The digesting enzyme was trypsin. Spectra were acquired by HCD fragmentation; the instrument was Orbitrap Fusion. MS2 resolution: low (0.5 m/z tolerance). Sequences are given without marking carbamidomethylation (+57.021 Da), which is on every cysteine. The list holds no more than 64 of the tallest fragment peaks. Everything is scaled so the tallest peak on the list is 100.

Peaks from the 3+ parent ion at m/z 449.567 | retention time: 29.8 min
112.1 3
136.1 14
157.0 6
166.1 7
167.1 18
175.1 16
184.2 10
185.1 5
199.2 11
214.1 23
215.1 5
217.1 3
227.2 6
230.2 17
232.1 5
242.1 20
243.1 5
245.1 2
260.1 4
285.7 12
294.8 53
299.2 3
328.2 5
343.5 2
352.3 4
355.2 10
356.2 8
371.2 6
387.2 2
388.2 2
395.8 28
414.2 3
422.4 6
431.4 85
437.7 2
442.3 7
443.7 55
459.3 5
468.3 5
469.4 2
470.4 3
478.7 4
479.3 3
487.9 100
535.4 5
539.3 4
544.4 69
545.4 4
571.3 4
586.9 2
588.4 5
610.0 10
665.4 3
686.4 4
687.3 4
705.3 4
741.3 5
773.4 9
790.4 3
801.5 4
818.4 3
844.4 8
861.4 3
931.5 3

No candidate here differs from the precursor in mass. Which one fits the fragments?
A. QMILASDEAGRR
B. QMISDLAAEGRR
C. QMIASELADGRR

QMILASDEAGRR, option A. Matches among the b and y ions: 17 for A, 11 for B and 11 for C.

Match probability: 0.99
Peak identities:
175.1 y1
230.2 y4^2
232.1 a2
242.1 b2-H2O
260.1 b2
294.8 y5^2
352.3 y6^2
355.2 b3-H2O
395.8 y7^2
431.4 y8^2
442.3 y4-NH3
443.7 prec-H2O^3
459.3 y4
468.3 b4-H2O
487.9 y9^2
539.3 b5-H2O
544.4 y10^2
571.3 y5-NH3
586.9 b11^2
588.4 y5
610.0 y11^2
773.4 y7-NH3
790.4 y7
844.4 y8-NH3
861.4 y8